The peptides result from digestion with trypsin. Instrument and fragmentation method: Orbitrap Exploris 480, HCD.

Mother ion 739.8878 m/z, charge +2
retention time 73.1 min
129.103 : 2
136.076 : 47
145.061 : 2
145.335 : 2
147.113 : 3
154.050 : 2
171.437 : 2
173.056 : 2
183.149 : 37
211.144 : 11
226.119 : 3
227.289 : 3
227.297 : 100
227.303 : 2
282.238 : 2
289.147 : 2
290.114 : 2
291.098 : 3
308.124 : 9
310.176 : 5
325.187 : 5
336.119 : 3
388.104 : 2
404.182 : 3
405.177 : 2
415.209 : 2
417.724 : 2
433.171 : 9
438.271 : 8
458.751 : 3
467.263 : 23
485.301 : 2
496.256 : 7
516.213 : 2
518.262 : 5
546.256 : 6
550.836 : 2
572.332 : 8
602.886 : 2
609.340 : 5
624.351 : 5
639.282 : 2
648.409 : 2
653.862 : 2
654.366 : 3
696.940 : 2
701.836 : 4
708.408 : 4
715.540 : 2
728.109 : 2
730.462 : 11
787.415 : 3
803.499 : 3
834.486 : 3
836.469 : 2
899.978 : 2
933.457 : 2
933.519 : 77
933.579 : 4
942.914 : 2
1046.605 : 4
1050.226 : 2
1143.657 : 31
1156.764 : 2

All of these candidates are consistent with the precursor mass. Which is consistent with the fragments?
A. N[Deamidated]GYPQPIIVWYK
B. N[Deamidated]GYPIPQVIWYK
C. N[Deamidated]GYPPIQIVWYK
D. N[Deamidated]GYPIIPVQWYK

Choice B (N[Deamidated]GYPIPQVIWYK). Series b and y, matched ions: 11 for A, 16 for B, 12 for C and 13 for D.

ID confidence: very strong
Annotation: 129.10 is y1-H2O | 136.08 is immonium Y | 145.06 is a2 | 147.11 is y1 | 173.06 is b2 | 183.15 is internal-PI-CO | 211.14 is internal-PI | 226.12 is internal-PQ | 308.12 is a3 | 310.18 is y2 | 325.19 is internal-PQV | 336.12 is b3 | 405.18 is a4 | 433.17 is b4 | 438.27 is internal-IPQV | 458.75 is y7-NH3^2 | 467.26 is y7^2 | 496.26 is y3 | 518.26 is a5 | 546.26 is b5 | 572.33 is y9^2 | 609.34 is y4 | 624.35 is internal-PQVIW | 648.41 is internal-PIPQVI | 653.86 is y10^2 | 654.37 is y10^2 isotope | 708.41 is y5 | 787.42 is internal-PQVIWY | 836.47 is y6 | 933.52 is y7 | 1046.61 is y8 | 1143.66 is y9